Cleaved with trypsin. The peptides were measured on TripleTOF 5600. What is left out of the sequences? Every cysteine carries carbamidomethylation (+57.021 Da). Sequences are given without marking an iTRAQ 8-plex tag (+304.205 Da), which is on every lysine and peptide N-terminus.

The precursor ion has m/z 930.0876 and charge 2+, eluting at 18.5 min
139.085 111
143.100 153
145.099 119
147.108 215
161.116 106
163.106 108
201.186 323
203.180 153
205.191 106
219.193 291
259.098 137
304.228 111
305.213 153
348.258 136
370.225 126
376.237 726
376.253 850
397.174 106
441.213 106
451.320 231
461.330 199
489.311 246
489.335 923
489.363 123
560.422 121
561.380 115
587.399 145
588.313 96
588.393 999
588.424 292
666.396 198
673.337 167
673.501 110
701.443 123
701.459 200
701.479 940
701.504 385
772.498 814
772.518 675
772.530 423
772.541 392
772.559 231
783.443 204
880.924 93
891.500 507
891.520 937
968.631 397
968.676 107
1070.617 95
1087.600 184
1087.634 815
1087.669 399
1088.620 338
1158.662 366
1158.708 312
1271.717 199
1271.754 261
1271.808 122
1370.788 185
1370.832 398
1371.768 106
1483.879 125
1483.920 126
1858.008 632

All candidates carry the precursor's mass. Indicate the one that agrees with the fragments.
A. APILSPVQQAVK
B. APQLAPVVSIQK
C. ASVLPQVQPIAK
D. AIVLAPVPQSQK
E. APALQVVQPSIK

D - AIVLAPVPQSQK.

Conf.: 99%
Peaks accounted for: 305.213 (cleaved tag); 348.258 (a1); 376.253 (b1); 451.320 (y1); 461.330 (a2); 489.335 (b2); 588.393 (b3); 666.396 (y3); 701.479 (b4); 772.518 (b5); 891.520 (y5); 968.631 (b7); 1070.617 (y7-NH3); 1087.634 (y7); 1158.662 (y8); 1271.754 (y9); 1370.832 (y10); 1483.920 (y11)